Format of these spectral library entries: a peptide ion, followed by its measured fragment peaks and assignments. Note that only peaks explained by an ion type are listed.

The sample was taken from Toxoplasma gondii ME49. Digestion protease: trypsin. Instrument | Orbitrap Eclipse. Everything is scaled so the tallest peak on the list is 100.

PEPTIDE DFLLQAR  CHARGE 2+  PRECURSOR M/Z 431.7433
mz 84.044 intensity 4 (Imm-Q-NH3)
mz 86.096 intensity 44 (Imm-L/I)
mz 88.039 intensity 2 (a1)
mz 101.071 intensity 6 (Imm-Q)
mz 120.081 intensity 47 (Imm-F)
mz 158.092 intensity 6 (y1-NH3)
mz 175.119 intensity 19 (y1)
mz 199.180 intensity 6 (internal-LL-CO)
mz 227.176 intensity 3 (internal-LL)
mz 229.129 intensity 3 (y2-NH3)
mz 235.108 intensity 100 (a2)
mz 242.150 intensity 4 (internal-LQ)
mz 245.094 intensity 2 (b2-H2O)
mz 246.156 intensity 5 (y2)
mz 263.103 intensity 27 (b2)
mz 355.231 intensity 3 (internal-LLQ)
mz 357.188 intensity 7 (y3-NH3)
mz 374.215 intensity 24 (y3)
mz 376.184 intensity 3 (b3)
mz 487.299 intensity 69 (y4)
mz 583.357 intensity 3 (y5-NH3)
mz 600.383 intensity 77 (y5)
Confidence: 0.99

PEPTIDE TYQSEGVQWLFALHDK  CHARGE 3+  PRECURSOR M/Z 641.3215
mz 110.071 intensity 29 (Imm-H)
mz 120.081 intensity 54 (Imm-F)
mz 129.102 intensity 35 (y1-H2O)
mz 130.086 intensity 16 (y1-NH3)
mz 136.075 intensity 41 (Imm-Y)
mz 147.113 intensity 36 (y1)
mz 159.092 intensity 29 (Imm-W)
mz 237.124 intensity 100 (a2)
mz 265.120 intensity 13 (b2)
mz 399.200 intensity 28 (y3)
mz 512.285 intensity 17 (y4)
mz 583.322 intensity 19 (y5)
mz 730.387 intensity 60 (y6)
mz 843.473 intensity 43 (y7)
mz 1029.551 intensity 42 (y8)
mz 1157.612 intensity 16 (y9)
mz 1158.624 intensity 17 (y9 M+1)
Confidence: 0.99

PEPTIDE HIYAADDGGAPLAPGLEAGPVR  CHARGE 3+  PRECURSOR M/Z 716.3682
mz 110.070 intensity 3 (Imm-H)
mz 136.075 intensity 2 (Imm-Y)
mz 155.081 intensity 5 (internal-PG)
mz 169.096 intensity 2 (internal-AP)
mz 175.118 intensity 4 (y1)
mz 183.148 intensity 12 (internal-PL-CO)
mz 211.143 intensity 15 (internal-PL)
mz 223.154 intensity 3 (a2)
mz 226.118 intensity 1 (internal-GAP)
mz 251.149 intensity 4 (b2)
mz 268.167 intensity 2 (internal-PGL)
mz 282.181 intensity 12 (internal-APL)
mz 393.675 intensity 3 (b7^2+)
mz 396.203 intensity 2 (b3-H2O)
mz 397.207 intensity 3 (internal-PGLE)
mz 414.213 intensity 4 (b3)
mz 422.185 intensity 4 (b8^2+)
mz 428.260 intensity 5 (y4)
mz 448.253 intensity 20 (y9^2+)
mz 450.693 intensity 2 (b9^2+)
mz 468.244 intensity 2 (internal-PGLEA)
mz 483.770 intensity 3 (y10^2+)
mz 485.249 intensity 3 (b4)
mz 486.215 intensity 4 (b10^2+)
mz 499.299 intensity 10 (y5)
mz 534.739 intensity 3 (b11^2+)
mz 556.286 intensity 4 (b5)
mz 588.844 intensity 4 (y12^2+)
mz 628.341 intensity 10 (y6)
mz 671.316 intensity 3 (b6)
mz 741.423 intensity 5 (y7)
mz 786.334 intensity 2 (b7)
mz 798.446 intensity 12 (y8)
mz 872.393 intensity 2 (a9)
mz 878.467 intensity 3 (y9-NH3)
mz 882.376 intensity 4 (b9-H2O)
mz 895.500 intensity 100 (y9)
mz 900.384 intensity 25 (b9)
mz 943.425 intensity 7 (a10)
mz 953.405 intensity 5 (b10-H2O)
mz 966.538 intensity 17 (y10)
mz 971.421 intensity 59 (b10)
mz 1079.614 intensity 5 (y11)
mz 1176.675 intensity 19 (y12)
mz 1181.564 intensity 4 (b12)
mz 1252.602 intensity 7 (b13)
Confidence: 0.99